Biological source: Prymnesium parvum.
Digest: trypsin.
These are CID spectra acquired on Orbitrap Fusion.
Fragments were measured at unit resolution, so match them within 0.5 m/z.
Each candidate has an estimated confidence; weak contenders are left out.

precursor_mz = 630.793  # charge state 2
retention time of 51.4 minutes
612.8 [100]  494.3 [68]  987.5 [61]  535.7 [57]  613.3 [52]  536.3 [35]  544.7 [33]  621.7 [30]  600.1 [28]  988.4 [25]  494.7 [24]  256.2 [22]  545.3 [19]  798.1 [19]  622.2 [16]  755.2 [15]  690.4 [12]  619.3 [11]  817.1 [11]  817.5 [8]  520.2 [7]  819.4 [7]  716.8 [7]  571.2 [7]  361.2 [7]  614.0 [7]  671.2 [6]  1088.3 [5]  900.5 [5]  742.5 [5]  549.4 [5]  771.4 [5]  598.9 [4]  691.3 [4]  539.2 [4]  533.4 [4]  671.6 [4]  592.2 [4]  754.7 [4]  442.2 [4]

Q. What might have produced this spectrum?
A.
1) ATTPAEAEEWR (near certain, 99%)

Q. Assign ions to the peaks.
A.
y2 361.2
y4 619.3
y5 690.4
y6 819.4
y8 987.5
y8 2+ 494.3
y9 2+ 544.7
b5 442.2
b6 571.2
b8 771.4
b9 900.5
y9-H2O 2+ 535.7
b3-H2O 256.2
precursor-H2O 2+ 621.7
y5 isotope 691.3
y8 isotope 988.4

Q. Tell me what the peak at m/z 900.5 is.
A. The peak at m/z 900.5 is assigned to b9, which represents the first 9 residues (ATTPAEAEE), charge 1+.